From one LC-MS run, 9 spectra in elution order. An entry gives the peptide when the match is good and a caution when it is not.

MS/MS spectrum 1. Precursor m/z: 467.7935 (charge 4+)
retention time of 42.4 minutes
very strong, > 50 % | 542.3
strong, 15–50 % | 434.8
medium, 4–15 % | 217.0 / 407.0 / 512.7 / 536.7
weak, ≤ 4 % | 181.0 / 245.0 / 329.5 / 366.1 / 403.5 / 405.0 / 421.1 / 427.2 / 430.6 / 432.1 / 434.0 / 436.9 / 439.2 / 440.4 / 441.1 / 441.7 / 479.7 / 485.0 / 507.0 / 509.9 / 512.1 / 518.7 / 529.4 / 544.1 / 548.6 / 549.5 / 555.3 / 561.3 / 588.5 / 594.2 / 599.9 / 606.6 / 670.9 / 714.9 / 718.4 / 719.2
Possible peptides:
  DEPVKMRKVKKLVKVA: firm, 99%
Peak assignments: a2 (217.0) | b2 (245.0) | y9^2+ (507.0) | b9^2+ or y14^3+ (542.3) | b10^2+ (606.6)

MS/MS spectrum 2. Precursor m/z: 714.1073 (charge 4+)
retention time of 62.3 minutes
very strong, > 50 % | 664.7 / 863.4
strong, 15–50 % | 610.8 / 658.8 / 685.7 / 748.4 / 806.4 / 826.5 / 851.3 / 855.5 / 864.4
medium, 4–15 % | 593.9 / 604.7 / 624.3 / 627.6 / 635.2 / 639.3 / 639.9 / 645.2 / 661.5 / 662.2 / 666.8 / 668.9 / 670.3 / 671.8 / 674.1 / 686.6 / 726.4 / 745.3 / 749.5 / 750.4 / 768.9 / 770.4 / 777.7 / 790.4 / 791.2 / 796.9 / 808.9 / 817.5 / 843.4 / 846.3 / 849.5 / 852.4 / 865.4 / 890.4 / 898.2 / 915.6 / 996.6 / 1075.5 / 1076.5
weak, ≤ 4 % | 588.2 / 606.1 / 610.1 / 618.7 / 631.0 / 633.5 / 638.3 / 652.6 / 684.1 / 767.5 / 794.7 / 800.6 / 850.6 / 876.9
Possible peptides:
  DREAYIDPDKAEESRVKGNELFKSG: firm, 99%
Peak assignments: b5 (635.2) | y12^2+ (661.5) | y18^3+ (664.7) | b6 (748.4) | b6 iso1 (749.5) | b21^3+ (806.4) | b7-NH3 (846.3) | y8 (851.3) | y8 iso1 (852.4) | b22^3+ or y23-H2O^3+ (855.5) | b7 (863.4) | b7 iso1 (864.4) | y16^2+ (890.4) | b9 (1075.5) | b9 iso1 (1076.5)

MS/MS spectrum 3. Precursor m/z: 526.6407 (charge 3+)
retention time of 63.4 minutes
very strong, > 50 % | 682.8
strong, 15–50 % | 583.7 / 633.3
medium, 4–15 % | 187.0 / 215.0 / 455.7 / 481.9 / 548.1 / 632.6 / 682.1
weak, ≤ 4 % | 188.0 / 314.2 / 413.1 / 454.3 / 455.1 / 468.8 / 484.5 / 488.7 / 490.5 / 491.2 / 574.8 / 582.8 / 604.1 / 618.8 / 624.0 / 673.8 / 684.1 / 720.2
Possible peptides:
  DVVVAAAKKC(cam)LYIK: good, 90%
Peak assignments: a2 (187.0) | b2 (215.0) | b3 (314.2) | y9^2+ (548.1) | y10^2+ (583.7) | y11^2+ (633.3) | y12^2+ (682.8)

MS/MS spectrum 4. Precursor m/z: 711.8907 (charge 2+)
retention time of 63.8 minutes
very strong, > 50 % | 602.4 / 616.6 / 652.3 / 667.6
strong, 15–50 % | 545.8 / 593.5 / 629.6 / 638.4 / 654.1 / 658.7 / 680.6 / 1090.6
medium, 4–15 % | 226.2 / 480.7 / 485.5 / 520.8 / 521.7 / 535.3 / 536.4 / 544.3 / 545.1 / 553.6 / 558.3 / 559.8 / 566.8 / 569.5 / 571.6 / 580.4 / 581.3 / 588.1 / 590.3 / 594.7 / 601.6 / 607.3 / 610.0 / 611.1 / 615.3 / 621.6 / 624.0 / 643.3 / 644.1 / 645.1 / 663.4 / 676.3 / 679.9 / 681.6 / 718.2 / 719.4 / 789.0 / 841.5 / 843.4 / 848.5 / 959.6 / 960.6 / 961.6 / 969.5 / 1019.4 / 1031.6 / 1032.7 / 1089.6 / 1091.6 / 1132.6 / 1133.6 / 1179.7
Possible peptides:
  DKPKHIEIQLMA: firm, 99%
Peak assignments: b2-H2O (226.2) | y5-NH3 (558.3) | y10^2+ (590.3) | b11^2+ (667.6) | b7 (848.5) | b8 (961.6) | b9 (1089.6) | y10 (1179.7)

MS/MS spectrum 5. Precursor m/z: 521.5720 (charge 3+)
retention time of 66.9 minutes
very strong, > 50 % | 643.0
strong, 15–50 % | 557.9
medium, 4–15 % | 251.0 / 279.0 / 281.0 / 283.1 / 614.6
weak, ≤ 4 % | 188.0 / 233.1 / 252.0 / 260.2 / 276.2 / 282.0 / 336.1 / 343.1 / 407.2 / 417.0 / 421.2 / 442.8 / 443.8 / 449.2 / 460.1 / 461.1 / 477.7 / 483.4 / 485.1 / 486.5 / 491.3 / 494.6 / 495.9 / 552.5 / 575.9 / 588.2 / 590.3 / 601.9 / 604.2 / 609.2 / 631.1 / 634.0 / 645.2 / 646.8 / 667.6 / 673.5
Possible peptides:
  DYGIDLGRNVC(cam)HGS: good, 90%
Peak assignments: a2 (251.0) | b2 (279.0) | y3-NH3 or b5^2+ (283.1) | b3 (336.1) | y8^2+ (443.8) | y13^3+ (483.4) | y9-H2O^2+ (491.3) | y10^2+ (557.9) | y11^2+ (614.6) | y12^2+ (643.0)

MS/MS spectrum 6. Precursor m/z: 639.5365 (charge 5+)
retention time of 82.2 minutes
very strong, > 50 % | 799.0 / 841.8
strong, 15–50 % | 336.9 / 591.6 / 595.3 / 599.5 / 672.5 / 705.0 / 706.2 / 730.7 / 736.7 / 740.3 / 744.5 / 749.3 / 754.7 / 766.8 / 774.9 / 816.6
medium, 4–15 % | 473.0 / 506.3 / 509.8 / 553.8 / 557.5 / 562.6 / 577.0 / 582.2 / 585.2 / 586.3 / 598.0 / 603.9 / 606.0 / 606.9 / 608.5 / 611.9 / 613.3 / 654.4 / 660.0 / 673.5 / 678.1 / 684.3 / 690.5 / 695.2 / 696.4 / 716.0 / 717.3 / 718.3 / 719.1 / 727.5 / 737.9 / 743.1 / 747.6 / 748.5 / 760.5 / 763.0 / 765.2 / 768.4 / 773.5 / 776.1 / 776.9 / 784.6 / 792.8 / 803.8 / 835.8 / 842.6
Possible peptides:
  DSNTIREVLLFPHM(ox)KPEVQAAEPTVVKE: fair, 65%
Peak assignments: y6 (672.5) | y6 iso1 (673.5) | y14^2+ (763.0) | b7 (816.6) | b22^3+ (841.8)

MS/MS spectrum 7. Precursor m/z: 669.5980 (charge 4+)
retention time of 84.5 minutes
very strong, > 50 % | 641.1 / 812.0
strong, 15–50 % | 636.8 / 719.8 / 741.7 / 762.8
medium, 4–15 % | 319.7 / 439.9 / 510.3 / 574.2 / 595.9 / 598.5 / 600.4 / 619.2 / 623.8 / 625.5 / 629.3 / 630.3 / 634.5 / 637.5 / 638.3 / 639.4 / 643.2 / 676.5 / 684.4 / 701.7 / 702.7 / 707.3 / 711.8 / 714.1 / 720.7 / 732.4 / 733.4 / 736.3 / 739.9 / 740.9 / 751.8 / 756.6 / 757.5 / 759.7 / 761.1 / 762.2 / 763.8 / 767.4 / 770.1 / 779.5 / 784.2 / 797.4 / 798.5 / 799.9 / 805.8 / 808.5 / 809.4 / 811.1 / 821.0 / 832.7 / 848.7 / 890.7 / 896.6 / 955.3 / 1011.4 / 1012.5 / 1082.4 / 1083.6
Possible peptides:
  DKFKEISRAYEILADEEKRATY: firm, 99%
Peak assignments: y4 (510.3) | y5 (638.3) | b11^2+ (684.4) | y12^2+ or y18^3+ (719.8) | b12^2+ (740.9) | y19^3+ (762.8) | y6 (767.4) | b13^2+ (797.4) | b20^3+ (798.5) | b15^2+ (890.7) | y7 (896.6) | y8 (1011.4) | y8 iso1 (1012.5) | y9 (1082.4) | b18^2+ (1083.6)

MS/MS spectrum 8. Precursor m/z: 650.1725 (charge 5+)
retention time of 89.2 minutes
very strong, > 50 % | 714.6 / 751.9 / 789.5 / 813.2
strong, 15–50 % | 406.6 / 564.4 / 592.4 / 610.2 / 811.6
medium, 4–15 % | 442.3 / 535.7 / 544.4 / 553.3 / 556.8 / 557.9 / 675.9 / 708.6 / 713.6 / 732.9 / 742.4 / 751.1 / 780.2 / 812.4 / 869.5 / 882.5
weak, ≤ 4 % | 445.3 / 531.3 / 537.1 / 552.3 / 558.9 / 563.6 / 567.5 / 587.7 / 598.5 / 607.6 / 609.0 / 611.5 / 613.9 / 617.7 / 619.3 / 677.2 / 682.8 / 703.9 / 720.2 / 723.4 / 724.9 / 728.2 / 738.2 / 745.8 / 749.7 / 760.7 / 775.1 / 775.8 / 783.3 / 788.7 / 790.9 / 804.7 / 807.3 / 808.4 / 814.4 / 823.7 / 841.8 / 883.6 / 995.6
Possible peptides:
  DGDKTKWGGKGVLKAVGNVNNIIAPAVVKANL: good, 90%
Peak assignments: y8^2+ (406.6) | y4 (445.3) | y5 (544.4) | y7 (714.6) | b22^3+ (751.9) | b23^3+ (789.5) | y8 (811.6) | y8 iso1 (812.4) | b24^3+ (813.2) | y9 (882.5) | y9 iso1 (883.6) | y10 (995.6)

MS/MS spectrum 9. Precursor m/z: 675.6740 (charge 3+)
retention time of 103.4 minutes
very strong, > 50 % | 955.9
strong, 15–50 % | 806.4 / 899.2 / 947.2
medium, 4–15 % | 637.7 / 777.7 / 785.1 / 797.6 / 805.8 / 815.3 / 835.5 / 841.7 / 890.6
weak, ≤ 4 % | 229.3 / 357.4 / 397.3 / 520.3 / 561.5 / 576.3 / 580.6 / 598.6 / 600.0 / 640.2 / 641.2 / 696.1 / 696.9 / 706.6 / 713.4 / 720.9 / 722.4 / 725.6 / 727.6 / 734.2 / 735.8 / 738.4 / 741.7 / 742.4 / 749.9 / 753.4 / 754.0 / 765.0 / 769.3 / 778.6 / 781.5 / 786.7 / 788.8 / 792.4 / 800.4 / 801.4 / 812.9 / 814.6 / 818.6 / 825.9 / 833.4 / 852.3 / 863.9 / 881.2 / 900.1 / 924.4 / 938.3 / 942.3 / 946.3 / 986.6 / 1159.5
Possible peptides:
  DIQYGKEPNNPWSVPALP: firm, 99%
Peak assignments: y4 (397.3) | b4 (520.3) | y14^2+ (753.4) | y7 (769.3) | b14^2+ (815.3) | y16^2+ or b16^2+ (899.2) | y17^2+ or b17^2+ (955.9) | b10 (1159.5)

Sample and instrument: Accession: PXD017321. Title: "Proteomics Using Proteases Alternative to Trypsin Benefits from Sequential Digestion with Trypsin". Source organism: Schizosaccharomyces pombe OY26. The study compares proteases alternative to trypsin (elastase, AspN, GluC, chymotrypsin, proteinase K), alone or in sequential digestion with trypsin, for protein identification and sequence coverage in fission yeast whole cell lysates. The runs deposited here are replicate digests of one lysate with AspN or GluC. Sample details: strain: oy26; material: whole cell lysate; extract: in-gel digest with AspN. Digestion of the proteins employed Asp-N. Data were collected with CID fragmentation on LTQ Orbitrap Elite. Low-resolution MS/MS; allow 0.5 m/z on fragment masses.